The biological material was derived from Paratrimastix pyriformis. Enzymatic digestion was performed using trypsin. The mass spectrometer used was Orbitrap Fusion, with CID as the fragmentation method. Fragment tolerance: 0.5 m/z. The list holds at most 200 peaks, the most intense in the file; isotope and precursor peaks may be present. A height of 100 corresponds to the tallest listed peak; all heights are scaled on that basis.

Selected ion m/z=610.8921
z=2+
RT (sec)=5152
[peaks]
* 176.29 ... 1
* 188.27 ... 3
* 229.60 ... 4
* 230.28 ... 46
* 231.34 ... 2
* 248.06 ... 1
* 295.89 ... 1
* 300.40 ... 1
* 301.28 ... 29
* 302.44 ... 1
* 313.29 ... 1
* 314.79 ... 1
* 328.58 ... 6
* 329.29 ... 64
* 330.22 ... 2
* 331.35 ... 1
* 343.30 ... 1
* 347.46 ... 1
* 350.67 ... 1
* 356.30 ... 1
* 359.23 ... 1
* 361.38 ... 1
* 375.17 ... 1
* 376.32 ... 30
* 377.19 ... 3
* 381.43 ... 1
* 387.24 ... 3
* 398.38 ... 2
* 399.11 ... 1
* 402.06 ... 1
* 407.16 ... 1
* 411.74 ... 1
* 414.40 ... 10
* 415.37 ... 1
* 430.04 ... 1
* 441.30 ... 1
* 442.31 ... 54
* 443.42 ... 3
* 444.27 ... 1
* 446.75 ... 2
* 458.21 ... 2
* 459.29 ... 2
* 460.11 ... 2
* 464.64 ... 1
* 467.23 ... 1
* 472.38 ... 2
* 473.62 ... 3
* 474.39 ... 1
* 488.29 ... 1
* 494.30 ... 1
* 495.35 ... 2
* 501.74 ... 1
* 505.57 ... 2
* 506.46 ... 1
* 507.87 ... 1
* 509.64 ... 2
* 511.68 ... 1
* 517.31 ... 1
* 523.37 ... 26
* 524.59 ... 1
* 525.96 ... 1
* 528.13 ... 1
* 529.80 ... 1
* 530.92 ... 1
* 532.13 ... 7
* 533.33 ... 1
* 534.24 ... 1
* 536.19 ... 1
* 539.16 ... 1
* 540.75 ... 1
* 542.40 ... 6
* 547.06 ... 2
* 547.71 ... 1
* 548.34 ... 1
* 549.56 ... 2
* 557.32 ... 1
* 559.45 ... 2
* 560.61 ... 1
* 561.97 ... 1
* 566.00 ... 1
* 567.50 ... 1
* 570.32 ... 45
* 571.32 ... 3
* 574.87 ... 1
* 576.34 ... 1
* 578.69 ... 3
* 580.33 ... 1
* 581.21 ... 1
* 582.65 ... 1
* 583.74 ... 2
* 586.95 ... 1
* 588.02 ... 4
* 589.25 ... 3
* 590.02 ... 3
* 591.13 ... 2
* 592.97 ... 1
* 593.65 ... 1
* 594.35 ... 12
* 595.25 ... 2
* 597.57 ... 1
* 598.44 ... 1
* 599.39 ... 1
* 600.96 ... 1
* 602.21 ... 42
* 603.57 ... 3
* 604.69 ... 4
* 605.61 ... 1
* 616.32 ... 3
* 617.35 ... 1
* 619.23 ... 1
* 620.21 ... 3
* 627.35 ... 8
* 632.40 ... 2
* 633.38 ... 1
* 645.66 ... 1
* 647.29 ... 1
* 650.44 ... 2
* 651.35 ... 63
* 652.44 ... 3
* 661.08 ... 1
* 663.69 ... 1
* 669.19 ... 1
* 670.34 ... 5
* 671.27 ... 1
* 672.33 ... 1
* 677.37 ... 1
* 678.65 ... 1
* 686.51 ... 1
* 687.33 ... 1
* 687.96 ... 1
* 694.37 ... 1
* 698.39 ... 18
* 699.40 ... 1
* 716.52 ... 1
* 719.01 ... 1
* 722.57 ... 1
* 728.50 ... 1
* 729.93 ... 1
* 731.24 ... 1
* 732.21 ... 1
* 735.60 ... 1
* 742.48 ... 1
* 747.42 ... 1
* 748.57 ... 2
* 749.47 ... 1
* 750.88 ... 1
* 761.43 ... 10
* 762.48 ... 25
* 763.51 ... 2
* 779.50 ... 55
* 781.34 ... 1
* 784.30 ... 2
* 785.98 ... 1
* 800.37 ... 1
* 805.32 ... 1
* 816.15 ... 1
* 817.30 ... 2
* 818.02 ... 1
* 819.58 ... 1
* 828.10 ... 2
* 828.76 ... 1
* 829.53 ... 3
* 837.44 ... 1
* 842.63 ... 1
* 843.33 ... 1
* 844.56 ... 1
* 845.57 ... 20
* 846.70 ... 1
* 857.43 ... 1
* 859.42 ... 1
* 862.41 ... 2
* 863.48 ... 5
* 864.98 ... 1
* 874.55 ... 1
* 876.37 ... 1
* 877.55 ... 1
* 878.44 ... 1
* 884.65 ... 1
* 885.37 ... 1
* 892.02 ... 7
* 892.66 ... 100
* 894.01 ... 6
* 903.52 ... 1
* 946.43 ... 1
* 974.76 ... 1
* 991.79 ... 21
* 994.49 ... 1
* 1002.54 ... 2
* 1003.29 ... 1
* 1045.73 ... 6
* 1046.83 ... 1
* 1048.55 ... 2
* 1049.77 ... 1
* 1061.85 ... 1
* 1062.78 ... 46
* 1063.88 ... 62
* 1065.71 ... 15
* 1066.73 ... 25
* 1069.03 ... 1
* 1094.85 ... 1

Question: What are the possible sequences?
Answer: [TMT6plex]-VIQGAFK[TMT6plex] - almost certain

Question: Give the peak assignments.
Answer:
* 301.28 = a_1
* 329.29 = b_1
* 376.32 = y_1
* 377.19 = y_1 iso1
* 414.40 = a_2
* 442.31 = b_2
* 443.42 = b_2 iso1
* 523.37 = y_2
* 542.40 = a_3
* 570.32 = b_3
* 571.32 = b_3 iso1
* 594.35 = y_3
* 595.25 = y_3 iso1
* 602.21 = prec-H2O^2+
* 627.35 = b_4
* 651.35 = y_4
* 652.44 = y_4 iso1
* 698.39 = b_5
* 699.40 = b_5 iso1
* 761.43 = y_5-H2O
* 762.48 = y_5-NH3
* 763.51 = y_5-NH3 iso1
* 779.50 = y_5
* 845.57 = b_6
* 846.70 = b_6 iso1
* 892.66 = y_6

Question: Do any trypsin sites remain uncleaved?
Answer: No missed sites.

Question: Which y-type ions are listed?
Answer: y1, y2, y3, y4, y5 and y6.

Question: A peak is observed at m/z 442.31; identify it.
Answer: The peak at m/z 442.31 is the ion b_2, which here means the first 2 residues (VI), charge 1+.

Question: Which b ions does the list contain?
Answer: b1, b2, b3, b4, b5 and b6.